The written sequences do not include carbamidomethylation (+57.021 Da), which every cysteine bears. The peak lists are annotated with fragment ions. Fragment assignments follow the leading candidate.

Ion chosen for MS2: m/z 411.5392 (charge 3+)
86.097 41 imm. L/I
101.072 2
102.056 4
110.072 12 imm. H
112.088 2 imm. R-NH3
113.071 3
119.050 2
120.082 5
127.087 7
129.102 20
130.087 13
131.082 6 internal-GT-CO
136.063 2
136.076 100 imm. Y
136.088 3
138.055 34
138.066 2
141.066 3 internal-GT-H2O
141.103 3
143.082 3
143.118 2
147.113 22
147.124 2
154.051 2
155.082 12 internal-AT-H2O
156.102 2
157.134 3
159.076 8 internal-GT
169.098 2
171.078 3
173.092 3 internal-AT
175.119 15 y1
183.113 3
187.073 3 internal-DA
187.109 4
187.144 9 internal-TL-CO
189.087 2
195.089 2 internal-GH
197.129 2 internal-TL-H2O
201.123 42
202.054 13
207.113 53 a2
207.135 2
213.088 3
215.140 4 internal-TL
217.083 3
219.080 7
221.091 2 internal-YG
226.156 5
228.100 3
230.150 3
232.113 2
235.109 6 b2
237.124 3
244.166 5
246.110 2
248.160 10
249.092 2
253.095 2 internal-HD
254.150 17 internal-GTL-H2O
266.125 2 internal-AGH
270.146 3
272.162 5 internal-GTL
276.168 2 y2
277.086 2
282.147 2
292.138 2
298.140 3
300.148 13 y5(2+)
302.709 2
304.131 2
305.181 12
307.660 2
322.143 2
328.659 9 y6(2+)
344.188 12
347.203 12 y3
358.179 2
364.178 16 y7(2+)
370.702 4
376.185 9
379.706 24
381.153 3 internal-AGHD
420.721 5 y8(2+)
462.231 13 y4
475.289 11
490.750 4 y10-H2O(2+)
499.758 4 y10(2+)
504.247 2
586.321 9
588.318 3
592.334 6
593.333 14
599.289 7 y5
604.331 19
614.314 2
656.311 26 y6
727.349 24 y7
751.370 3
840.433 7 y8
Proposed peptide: AYGTLAGHDATR (firm)
Chemical formula: C52H81N17O18; Monoisotopic mass: 1231.5945 Da; Bond coverage: 9 of 11; Protein: Protein vem-1 (vem-1, Q7YZW5); Location: 89-100; Species: Caenorhabditis elegans; Observed mass: 1231.596 Da; Order not shown by the fragments: A1-Y2, G3-T4

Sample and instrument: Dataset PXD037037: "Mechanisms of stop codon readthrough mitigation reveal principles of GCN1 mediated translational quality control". Species listed for the study: Caenorhabditis elegans and Homo sapiens. The proteins had been digested by trypsin. Acquisition details: instrument Q Exactive HF, fragmentation HCD.